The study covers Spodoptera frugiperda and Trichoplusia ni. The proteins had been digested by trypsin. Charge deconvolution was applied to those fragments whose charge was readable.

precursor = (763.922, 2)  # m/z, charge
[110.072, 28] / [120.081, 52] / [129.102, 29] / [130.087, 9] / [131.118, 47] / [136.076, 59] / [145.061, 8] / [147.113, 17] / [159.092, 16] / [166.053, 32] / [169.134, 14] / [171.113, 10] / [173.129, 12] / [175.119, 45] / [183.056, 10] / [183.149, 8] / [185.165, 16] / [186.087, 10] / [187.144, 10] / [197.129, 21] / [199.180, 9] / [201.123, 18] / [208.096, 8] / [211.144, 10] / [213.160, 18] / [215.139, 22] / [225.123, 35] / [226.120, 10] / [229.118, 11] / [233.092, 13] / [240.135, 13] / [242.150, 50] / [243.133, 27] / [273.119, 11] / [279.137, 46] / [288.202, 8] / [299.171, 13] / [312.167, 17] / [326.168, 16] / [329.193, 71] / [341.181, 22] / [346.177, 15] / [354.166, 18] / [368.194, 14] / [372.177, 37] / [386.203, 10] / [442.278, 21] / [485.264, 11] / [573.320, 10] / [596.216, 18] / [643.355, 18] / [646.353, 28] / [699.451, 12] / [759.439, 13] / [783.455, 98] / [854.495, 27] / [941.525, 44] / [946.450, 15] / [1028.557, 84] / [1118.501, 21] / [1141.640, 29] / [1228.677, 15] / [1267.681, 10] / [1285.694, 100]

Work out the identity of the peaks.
{"175.119": "y1", "329.193": "y3", "442.278": "y4", "573.320": "y5", "783.455": "y7", "854.495": "y8", "941.525": "y9", "1028.557": "y10", "1141.640": "y11", "1228.677": "y12", "1285.694": "y13", "643.355": "y13²⁺", "242.150": "b2", "299.171": "b3", "386.203": "b4", "312.167": "y3-NH3", "1267.681": "y13-H2O", "225.123": "b2-NH3", "368.194": "b4-H2O", "145.061": "internal GS", "173.129": "internal SL-CO", "183.149": "internal PL-CO", "186.087": "internal QG", "201.123": "internal SL", "211.144": "internal PL", "273.119": "internal QGS"}

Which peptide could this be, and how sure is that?
LQGSLSSAPLMLPGR, very strong

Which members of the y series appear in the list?
y1, y3, y4, y5, y7, y8, y9, y10, y11, y12 and y13.

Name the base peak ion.
The ion at m/z 1285.694 is y13, corresponding to the last 13 residues (GSLSSAPLMLPGR), charge 1+.

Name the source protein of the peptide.
NAD(P) transhydrogenase, mitochondrial (LOC118262413, A0A9R0CUD9, Spodoptera frugiperda), residues 729 to 743 (shared; other genes: 1).

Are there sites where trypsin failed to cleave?
None were missed.